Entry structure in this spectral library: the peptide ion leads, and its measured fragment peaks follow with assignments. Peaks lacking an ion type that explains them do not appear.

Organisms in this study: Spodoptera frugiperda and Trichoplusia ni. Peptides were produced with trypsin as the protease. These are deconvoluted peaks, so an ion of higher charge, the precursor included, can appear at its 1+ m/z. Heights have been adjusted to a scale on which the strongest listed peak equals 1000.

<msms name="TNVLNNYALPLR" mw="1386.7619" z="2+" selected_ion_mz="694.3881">
<mz_array>960.527 1073.612 216.098 385.256 846.485 315.167 1172.681 569.378 732.442 498.341 1056.587 368.230 943.502 175.119 639.312 188.103 287.171 829.456 463.192 802.377 186.124 327.203 214.119 428.251 199.072 1155.663 392.157 198.088 873.416 819.401 298.139</mz_array>
<intensity_array>1000 955 732 417 328 327 294 283 230 155 103 87 80 72 34 33 33 30 30 27 26 24 23 23 23 21 20 20 20 19 18</intensity_array>
<label>"y8" "y9" "b2" "y3" "y7" "b3" "y10" "y5" "y6" "y4" "y9-17" "y3-17" "y8-17" "y1" "b6-17" "a2" "a3" "y7-17" "internal NNYA" "b7-17" "internal NV-28" "internal NVL" "internal NV" "b4" "b2-17" "y10-17" "internal NNY" "b2-18" "b8-17" "b7" "b3-17"</label>
</msms>
Probability correct: 0.99